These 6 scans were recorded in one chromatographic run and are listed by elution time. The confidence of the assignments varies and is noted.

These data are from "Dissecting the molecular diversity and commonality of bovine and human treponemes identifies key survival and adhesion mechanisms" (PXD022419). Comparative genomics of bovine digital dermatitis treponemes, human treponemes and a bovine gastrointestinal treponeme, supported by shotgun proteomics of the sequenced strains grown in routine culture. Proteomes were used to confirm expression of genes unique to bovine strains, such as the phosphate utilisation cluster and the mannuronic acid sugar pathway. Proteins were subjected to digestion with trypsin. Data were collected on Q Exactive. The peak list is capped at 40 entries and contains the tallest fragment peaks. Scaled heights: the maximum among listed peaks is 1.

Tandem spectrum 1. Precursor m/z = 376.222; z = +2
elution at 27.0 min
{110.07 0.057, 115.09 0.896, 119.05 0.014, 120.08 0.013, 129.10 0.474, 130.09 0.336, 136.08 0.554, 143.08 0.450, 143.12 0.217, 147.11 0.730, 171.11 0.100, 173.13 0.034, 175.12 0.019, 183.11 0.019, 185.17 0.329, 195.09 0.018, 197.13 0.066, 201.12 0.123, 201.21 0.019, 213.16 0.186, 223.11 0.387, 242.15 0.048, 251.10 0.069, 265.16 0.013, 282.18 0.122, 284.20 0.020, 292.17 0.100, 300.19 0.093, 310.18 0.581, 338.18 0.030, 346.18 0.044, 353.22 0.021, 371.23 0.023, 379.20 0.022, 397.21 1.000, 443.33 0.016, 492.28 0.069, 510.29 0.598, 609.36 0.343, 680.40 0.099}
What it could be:
1) AAVISYK, 99%
Backbone bonds with an ion: 6 of 6
Identified fragments: 115.09 is a2+, 129.10 is y1-H2O+, 130.09 is y1-NH3+, 136.08 is immonium Y, 143.08 is b2+, 143.12 is int. AV-CO, 147.11 is y1+, 171.11 is int. AV, 173.13 is int. IS-CO, 183.11 is int. IS-H2O, 185.17 is int. VI-CO, 201.12 is int. IS, 213.16 is int. VI, 223.11 is int. SY-CO, 242.15 is b3+, 251.10 is int. SY, 282.18 is int. VIS-H2O, 284.20 is int. AVI, 292.17 is y2-H2O+, 300.19 is int. VIS, 310.18 is y2+, 371.23 is int. AVIS, 379.20 is y3-H2O+, 397.21 is y3+, 492.28 is y4-H2O+, 510.29 is y4+, 609.36 is y5+, 680.40 is y6+

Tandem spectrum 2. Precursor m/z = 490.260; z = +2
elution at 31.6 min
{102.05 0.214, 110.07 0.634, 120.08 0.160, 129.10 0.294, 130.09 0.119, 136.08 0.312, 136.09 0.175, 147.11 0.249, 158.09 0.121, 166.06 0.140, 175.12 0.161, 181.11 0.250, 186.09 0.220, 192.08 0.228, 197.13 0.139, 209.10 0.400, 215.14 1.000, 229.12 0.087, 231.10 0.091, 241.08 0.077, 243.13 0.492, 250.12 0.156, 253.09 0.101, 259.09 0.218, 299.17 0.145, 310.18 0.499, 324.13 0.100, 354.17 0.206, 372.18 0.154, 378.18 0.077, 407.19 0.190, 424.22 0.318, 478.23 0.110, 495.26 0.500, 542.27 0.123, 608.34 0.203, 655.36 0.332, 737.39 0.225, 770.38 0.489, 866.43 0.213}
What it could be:
1) IEEIANYK, 99%
Backbone bonds with an ion: 7 of 7
Identified fragments: 102.05 is immonium E, 129.10 is y1-H2O+, 130.09 is y1-NH3+, 136.08 is immonium Y, 147.11 is y1+, 158.09 is int. AN-CO, 186.09 is int. AN, 215.14 is a2+, 231.10 is int. EE-CO, 241.08 is int. EE-H2O, 243.13 is b2+, 259.09 is int. EE, 299.17 is int. IAN, 310.18 is y2+, 354.17 is b3-H2O+, 372.18 is b3+, 407.19 is y3-NH3+, 424.22 is y3+, 478.23 is y4-NH3+, 495.26 is y4+, 608.34 is y5+, 737.39 is y6+, 866.43 is y7+
Apparently also in the isolation window: AHDLFYGR, charge 2, m/z 489.75; its peaks: 175.12 is y1+, 209.10 is b2+, 324.13 is b3+, 542.27 is y4+, 655.36 is y5+, 770.38 is y6+

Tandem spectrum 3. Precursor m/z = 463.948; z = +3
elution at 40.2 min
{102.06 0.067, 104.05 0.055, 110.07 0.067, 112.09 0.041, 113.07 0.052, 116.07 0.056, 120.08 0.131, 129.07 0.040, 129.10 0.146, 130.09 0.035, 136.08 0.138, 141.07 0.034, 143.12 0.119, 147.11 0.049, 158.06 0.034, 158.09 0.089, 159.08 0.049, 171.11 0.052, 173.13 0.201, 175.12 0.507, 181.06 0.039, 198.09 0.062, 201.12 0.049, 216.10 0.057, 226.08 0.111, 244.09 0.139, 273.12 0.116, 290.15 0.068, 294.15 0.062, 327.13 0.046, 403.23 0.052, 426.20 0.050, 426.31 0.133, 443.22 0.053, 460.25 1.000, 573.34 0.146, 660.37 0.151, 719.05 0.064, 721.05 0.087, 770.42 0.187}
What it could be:
1) KAILPPPGGDVIGR, 60%
Identified fragments: 112.09 is immonium R-NH3, 158.09 is y1-NH3+, 175.12 is y1+, 426.31 is b4+, 770.42 is y8+
Apparently also in the isolation window: ENISGTGASIGLDR, charge 3, m/z 463.91; its peaks: 244.09 is b2+, 290.15 is y2+, 403.23 is y3+, 460.25 is y4+, 573.34 is y5+, 660.37 is y6+

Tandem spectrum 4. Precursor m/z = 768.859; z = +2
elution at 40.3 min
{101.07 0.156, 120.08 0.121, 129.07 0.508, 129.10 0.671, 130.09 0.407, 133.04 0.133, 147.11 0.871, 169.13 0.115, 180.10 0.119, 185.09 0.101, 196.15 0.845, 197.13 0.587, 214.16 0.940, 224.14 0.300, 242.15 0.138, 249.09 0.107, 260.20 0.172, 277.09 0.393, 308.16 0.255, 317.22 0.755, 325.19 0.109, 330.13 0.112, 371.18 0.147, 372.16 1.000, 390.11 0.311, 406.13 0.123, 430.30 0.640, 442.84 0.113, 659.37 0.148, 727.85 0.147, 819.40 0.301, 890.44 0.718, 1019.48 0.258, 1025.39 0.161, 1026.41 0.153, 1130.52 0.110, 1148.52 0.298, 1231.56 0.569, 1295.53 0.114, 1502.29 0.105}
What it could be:
1) QIM[+15.9949]EEAC[+57.0215]NDLGLK, 99%
Backbone bonds with an ion: 10 of 12
Identified fragments: 101.07 is a1+, 129.10 is y1-H2O+, 130.09 is y1-NH3+, 133.04 is immonium C(cam), 147.11 is y1+, 214.16 is a2+, 224.14 is b2-H2O+, 242.15 is b2+, 249.09 is int. M[+15.9949]E-CO, 260.20 is y2+, 277.09 is int. M[+15.9949]E, 317.22 is y3+, 325.19 is b3-CH4SO+, 330.13 is int. EEA, 371.18 is b3-H2O+, 372.16 is b3-NH3+, 390.11 is int. C[+57.0215]ND, 406.13 is int. M[+15.9949]EE, 430.30 is y4+, 659.37 is y6+, 819.40 is y7+, 890.44 is y8+, 1019.48 is y9+, 1130.52 is y10-H2O+, 1148.52 is y10+

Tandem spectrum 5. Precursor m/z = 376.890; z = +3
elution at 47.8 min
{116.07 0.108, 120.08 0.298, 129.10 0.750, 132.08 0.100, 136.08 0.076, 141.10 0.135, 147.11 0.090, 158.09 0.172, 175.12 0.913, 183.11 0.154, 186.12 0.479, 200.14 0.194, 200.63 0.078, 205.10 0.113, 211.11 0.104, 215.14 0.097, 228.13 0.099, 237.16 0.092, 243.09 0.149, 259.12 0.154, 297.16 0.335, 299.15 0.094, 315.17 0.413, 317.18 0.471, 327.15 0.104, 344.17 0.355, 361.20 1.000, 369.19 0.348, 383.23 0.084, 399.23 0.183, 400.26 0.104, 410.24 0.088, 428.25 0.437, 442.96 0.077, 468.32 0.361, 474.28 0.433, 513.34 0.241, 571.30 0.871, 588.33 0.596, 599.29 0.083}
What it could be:
1) GKELINLWR, 99%
Backbone bonds with an ion: 7 of 8
Identified fragments: 158.09 is y1-NH3+, 175.12 is y1+, 186.12 is b2+, 200.14 is int. IN-CO, 228.13 is int. IN, 297.16 is b3-H2O+, 315.17 is b3+, 344.17 is y2-NH3+, 361.20 is y2+, 400.26 is a4+, 410.24 is b4-H2O+, 428.25 is b4+, 474.28 is y3+, 571.30 is y4-NH3+, 588.33 is y4+

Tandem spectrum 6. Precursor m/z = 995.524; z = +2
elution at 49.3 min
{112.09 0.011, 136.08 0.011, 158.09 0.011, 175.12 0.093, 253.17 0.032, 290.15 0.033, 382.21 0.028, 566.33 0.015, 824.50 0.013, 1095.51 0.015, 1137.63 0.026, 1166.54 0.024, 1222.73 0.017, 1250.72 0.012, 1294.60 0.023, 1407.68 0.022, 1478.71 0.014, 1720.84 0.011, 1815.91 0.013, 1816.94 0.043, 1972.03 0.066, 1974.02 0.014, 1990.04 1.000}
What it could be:
1) LRELAIQAANGIYSAEDR, 99%
Backbone bonds with an ion: 10 of 17
Identified fragments: 112.09 is immonium R-NH3, 136.08 is immonium Y, 158.09 is y1-NH3+, 175.12 is y1+, 253.17 is b2-NH3+, 290.15 is y2+, 382.21 is b3-NH3+, 566.33 is b5-NH3+, 824.50 is b7+, 1095.51 is y10+, 1137.63 is b11+, 1166.54 is y11+, 1222.73 is a12+, 1250.72 is b12+, 1294.60 is y12+, 1407.68 is y13+, 1478.71 is y14+, 1720.84 is y16+, 1815.91 is b17+, 1990.04 is precursor+